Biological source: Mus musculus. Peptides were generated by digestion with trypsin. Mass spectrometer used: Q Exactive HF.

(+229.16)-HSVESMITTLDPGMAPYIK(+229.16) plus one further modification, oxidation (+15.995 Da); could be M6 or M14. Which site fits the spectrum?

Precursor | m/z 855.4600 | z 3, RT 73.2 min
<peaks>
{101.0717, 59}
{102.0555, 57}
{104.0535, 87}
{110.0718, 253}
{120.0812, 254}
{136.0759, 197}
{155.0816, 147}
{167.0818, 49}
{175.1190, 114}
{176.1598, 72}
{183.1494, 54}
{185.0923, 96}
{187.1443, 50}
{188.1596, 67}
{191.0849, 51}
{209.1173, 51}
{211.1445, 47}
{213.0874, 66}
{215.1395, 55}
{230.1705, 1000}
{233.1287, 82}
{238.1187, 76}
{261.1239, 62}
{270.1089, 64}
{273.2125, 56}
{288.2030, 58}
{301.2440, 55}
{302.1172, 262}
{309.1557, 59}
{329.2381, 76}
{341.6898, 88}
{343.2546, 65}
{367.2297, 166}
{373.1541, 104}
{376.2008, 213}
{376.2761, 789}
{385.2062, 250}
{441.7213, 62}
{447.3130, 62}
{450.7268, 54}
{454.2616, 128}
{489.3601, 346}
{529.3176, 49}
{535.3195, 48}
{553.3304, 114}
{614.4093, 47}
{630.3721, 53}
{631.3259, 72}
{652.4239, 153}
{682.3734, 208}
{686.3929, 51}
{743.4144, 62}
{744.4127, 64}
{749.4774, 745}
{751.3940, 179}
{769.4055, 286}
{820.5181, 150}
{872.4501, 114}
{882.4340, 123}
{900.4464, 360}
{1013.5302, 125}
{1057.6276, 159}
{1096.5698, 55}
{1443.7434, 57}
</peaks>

Agreement with b6 at 900.4464, b7 at 1013.5302 and b11 at 1443.7434 is found for M14 but not for M6. Modification site M14, peptide (+229.16)-HSVESMITTLDPGM(+15.99)APYIK(+229.16).

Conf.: 99%
Assigned peaks: immonium E at 102.0555, immonium M at 104.0535, immonium H at 110.0718, immonium Y at 136.0759, PG internal at 155.0816, DP-28 internal at 185.0923, IT-28 internal at 187.1443, DP internal at 213.0874, IT internal at 215.1395, cleaved tag at 230.1705, PY-28 internal at 233.1287, PY internal at 261.1239, DPG internal at 270.1089, PGM(+15.99) internal at 302.1172, b4(2+) at 341.6898, b1 at 367.2297, PGM(+15.99)A internal at 373.1541, b5-18(2+) at 376.2008, y1 at 376.2761, b5(2+) at 385.2062, b6-18(2+) at 441.7213, b6(2+) at 450.7268, b2 at 454.2616, y2 at 489.3601, b3-18 at 535.3195, b3 at 553.3304, y3 at 652.4239, b4 at 682.3734, y4 at 749.4774, b5-18 at 751.3940, b5 at 769.4055, y5 at 820.5181, a6 at 872.4501, b6-18 at 882.4340, b6 at 900.4464, b7 at 1013.5302, y8-64 at 1057.6276, b8-18 at 1096.5698, b11 at 1443.7434